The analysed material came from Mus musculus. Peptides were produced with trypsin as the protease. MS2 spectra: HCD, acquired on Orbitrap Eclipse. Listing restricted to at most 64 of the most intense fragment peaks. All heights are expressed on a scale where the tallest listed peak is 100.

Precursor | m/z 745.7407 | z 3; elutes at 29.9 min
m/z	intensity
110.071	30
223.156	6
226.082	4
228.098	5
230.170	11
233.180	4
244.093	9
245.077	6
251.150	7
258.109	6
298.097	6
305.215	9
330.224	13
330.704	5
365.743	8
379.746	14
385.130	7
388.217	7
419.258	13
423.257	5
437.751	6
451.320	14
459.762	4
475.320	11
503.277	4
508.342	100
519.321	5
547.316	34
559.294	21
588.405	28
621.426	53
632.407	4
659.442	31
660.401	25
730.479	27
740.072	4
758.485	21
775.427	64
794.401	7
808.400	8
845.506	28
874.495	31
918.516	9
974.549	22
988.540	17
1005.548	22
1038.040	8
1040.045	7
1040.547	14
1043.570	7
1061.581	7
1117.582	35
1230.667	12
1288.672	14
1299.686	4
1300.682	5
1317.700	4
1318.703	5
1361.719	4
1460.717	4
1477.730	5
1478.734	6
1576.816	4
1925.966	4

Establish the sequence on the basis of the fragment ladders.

Precursor (3+) at m/z 745.7407: neutral mass 2234.200 Da.

y ladder as read from the C-terminus, with water plus a proton (19.018) as the base:
y1 451.320: +432.302 = K(+304.21)
y2 508.342: +57.022 = G
y3 621.426: +113.084 = L/I
y4 758.485: +137.059 = H
y5 918.516: +160.031 = C(+57.02)
y6 1005.548: +87.032 = S
y(n) 1361.719: +356.171 = residues not identified by this step
Between the last y ion and the whole peptide (MH+): 873.49 = residues not identified by this step

Beginning at a proton (1.007), read the b ions from the N-terminus:
b1 419.258: +418.251 = N with the terminal +304.21
b2 547.316: +128.058 = Q
b3 660.401: +113.085 = L/I
b4 775.427: +115.026 = D
b5 874.495: +99.068 = V
b6 988.540: +114.045 = N
b7 1117.582: +129.042 = E
b8 1230.667: +113.085 = L/I
b9 1317.700: +87.033 = S
b10 1477.730: +160.030 = C(+57.02)

The spectrum is assigned to (tmtpro)-NQIDVNEISC(cam)HLGK(tmtpro), calculated mass 2234.197 Da. These steps cannot tell L from I.

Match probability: 99%
Annotation: 451.320 is y1; 508.342 is y2; 621.426 is y3; 758.485 is y4; 379.746 is y4 2+; 918.516 is y5; 459.762 is y5 2+; 1005.548 is y6; 503.277 is y6 2+; 1361.719 is y9; 419.258 is b1; 547.316 is b2; 660.401 is b3; 775.427 is b4; 874.495 is b5; 988.540 is b6; 1117.582 is b7; 1230.667 is b8; 1317.700 is b9; 1477.730 is b10; 1299.686 is b9-H2O; 1300.682 is b9-NH3; 519.321 is a2; 632.407 is a3; 740.072 is prec-NH3 3+; 223.156 is int HL-CO; 226.082 is int NE-H2O; 244.093 is int NE; 251.150 is int HL; 298.097 is int C(cam)H; 385.130 is int SC(cam)H; 110.071 is immonium H; 305.215 is tag ion; 1318.703 is b9 isotope; 1478.734 is b10 isotope